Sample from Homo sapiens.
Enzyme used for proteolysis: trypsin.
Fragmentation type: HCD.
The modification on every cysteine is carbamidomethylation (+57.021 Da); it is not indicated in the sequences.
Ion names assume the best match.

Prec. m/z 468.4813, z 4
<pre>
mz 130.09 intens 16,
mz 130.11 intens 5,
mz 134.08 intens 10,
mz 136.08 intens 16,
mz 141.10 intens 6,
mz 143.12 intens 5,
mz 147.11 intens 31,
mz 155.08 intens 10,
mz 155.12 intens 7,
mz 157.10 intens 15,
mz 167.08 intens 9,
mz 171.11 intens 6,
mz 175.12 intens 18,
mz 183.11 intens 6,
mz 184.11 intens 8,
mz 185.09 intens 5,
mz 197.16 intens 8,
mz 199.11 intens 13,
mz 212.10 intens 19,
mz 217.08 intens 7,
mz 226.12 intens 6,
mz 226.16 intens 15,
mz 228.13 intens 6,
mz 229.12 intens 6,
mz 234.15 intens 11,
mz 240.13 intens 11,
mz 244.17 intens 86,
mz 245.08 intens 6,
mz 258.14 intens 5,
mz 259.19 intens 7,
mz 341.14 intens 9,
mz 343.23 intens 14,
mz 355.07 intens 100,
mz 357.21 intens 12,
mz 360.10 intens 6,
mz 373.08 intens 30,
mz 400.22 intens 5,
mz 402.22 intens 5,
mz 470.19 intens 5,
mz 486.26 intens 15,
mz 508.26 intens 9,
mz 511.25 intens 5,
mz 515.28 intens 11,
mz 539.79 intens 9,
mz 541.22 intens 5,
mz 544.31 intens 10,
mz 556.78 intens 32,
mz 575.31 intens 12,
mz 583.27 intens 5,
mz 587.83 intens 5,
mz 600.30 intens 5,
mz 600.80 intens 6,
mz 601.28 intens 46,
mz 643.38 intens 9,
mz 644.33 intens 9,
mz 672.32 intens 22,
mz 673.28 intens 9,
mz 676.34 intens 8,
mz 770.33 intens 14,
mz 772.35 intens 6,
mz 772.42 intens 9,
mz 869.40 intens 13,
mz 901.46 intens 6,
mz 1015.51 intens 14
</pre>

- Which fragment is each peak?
  y1+	147.11
y2+	244.17
y3+	343.23
y5+	515.28
y5++	258.14
y6+	643.38
y7+	772.42
y8+	901.46
y9+	1015.51
y9++	508.26
y10++	556.78
y11++	600.30
b3+	357.21
b4+	486.26
b5+	601.28
b6+	672.32
y1-NH3+	130.09
y2-H2O+	226.16
b5-H2O+	583.27
a6+	644.33
int. SP-CO	157.10
int. SP-H2O	167.08
int. PN-CO	184.11
int. SP	185.09
int. PN	212.10
int. DE-CO	217.08
int. LD	229.12
int. DE	245.08
int. PNE	341.14
int. DED	360.10
int. KGDV	400.22
int. PNEE	470.19
y11++ 13C	600.80

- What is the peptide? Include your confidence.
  {"KLDEDASPNEEKGDVPK": 0.99}

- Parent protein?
  Kinesin light chain 2 (KLC2, Q9H0B6), residues 145 to 161.

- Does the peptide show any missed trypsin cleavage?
  Missed cleavage count: 2; located after K1 and K12.

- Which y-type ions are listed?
  y1, y2, y3, y5, y6, y7, y8, y9, y10 and y11.